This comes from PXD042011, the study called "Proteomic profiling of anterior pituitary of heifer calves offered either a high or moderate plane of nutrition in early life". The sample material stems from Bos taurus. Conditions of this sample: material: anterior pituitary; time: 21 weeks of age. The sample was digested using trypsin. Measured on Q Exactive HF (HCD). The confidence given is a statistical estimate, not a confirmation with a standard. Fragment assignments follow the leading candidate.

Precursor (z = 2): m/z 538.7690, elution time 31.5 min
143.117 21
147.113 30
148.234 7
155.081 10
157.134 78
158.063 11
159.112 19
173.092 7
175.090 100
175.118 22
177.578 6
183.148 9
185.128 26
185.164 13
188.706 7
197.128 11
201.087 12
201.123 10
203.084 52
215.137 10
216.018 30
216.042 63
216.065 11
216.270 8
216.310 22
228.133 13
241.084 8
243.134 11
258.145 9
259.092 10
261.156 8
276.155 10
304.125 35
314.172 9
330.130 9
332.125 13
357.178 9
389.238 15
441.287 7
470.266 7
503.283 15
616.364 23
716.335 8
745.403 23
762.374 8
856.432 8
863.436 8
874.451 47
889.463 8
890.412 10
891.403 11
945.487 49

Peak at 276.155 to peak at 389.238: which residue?
A gap of 113.083 fits leucine or isoleucine (L/I), residue mass 113.084.

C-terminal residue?
Lysine [K].

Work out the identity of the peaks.
175.09 (a2); 203.08 (b2); 945.49 (y8); 874.45 (y7); 147.11 (y1); 745.40 (y6); 616.36 (y5); 503.28 (y4); 389.24 (y3); 332.13 (b3); 276.16 (y2); 357.18 (int(ELN)); 258.15 (y2-18); 330.13 (int(AEE)); 856.43 (y7-18)

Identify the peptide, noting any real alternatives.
{"MAEELNLEK": "99%"}

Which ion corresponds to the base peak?
m/z 175.090 is due to a2, that is, the first 2 residues (MA), charge 1+, minus CO.

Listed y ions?
y1, y2, y3, y4, y5, y6, y7 and y8.

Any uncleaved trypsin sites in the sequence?
It has none.